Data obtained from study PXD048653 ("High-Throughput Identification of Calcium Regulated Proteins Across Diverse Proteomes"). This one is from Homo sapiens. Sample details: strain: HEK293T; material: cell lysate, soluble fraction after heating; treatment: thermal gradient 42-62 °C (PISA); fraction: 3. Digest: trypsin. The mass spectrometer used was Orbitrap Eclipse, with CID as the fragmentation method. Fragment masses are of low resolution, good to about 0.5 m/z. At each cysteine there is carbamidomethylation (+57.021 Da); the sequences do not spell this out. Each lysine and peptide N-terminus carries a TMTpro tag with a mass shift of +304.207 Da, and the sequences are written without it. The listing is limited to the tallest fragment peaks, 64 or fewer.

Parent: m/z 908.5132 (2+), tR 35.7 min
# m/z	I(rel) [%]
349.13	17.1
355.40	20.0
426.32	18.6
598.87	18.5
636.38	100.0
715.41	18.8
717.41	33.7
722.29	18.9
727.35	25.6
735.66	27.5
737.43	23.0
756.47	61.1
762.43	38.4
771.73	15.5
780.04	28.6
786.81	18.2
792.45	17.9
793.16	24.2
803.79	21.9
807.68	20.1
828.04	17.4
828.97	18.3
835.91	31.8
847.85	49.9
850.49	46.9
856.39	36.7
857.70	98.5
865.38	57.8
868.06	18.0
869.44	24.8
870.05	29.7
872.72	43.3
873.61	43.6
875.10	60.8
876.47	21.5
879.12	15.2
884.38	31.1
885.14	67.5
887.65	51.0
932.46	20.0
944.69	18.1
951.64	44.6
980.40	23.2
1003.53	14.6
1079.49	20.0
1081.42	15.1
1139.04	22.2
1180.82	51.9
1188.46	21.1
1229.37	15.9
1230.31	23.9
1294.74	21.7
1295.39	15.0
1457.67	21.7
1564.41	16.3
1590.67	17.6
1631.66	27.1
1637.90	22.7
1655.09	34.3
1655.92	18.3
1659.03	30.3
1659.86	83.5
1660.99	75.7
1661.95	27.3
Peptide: KVDNDYNALR (confident)
Theoretical neutral mass: 1815.0136 Da
Bond coverage: 5 of 9
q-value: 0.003
Protein: Unconventional prefoldin RPB5 interactor 1 (URI1, O94763)
Protein positions: 53-62
Organism: Homo sapiens
Precursor neutral mass: 1815.012 Da
Residues the ladder does not order: N4-D5, Y6-N7, A8-R10
Matched peaks: y5 636.38, b1 737.43, y7 865.38, b3 951.64, y8 980.40, y9 1079.49, b5 1180.82, b7 1457.67